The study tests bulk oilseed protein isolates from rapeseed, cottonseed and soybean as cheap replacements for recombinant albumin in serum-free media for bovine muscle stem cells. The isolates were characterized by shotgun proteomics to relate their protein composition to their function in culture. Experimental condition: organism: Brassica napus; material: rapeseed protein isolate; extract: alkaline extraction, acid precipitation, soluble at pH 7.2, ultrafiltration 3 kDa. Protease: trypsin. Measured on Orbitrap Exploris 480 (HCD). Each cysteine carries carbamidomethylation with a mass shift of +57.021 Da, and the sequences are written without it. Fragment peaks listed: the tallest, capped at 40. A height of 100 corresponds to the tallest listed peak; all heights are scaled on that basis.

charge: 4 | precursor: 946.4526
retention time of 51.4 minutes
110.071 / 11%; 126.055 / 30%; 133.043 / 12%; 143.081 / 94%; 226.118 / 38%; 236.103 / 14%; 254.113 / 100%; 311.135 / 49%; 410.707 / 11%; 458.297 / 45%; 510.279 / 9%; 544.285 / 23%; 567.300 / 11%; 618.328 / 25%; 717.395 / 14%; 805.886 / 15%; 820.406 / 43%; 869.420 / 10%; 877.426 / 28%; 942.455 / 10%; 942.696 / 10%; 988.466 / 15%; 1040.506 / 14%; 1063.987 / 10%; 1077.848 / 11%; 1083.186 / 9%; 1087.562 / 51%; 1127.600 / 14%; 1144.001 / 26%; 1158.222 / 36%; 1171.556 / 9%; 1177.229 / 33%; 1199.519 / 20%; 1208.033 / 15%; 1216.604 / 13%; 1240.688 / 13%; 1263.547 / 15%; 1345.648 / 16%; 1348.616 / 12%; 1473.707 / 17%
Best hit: (+27.99)-PQGPQQRPPLLQQCCNELHQEEPLCVCPTLK
Probability: 0.85
Alternative assignments: something else (prob. 0.15)
Modifications: formylation on the N-terminus
Formula: C159H256N48O51S4
Monoisotopic mass: 3781.7797 Da
Precursor error: +0.4 ppm
Matched intensity: 84%
Backbone bonds with an ion: 20 of 30
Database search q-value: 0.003
Fragment matches:
- imm. H, 110.071
- b1, 126.055
- imm. C(cam), 133.043
- a2, 226.118
- b2-H2O, 236.103
- b2, 254.113
- b3, 311.135
- b7 2+, 410.707
- y4, 458.297
- internal-PQQR, 510.279
- y9 2+, 544.285
- y5, 618.328
- y6, 717.395
- y13 2+, 805.886
- b7, 820.406
- y7, 877.426
- y24 3+, 988.466
- y25 3+, 1040.506
- y17 2+, 1063.987
- y26 3+, 1083.186
- y9, 1087.562
- b10, 1127.600
- y18 2+, 1144.001
- y28 3+, 1158.222
- y29 3+, 1177.229
- y19-NH3 2+, 1199.519
- y19 2+, 1208.033
- y10, 1216.604
- b11, 1240.688
- y20-NH3 2+, 1263.547
- y11, 1345.648
- b22 2+, 1348.616
- y12, 1473.707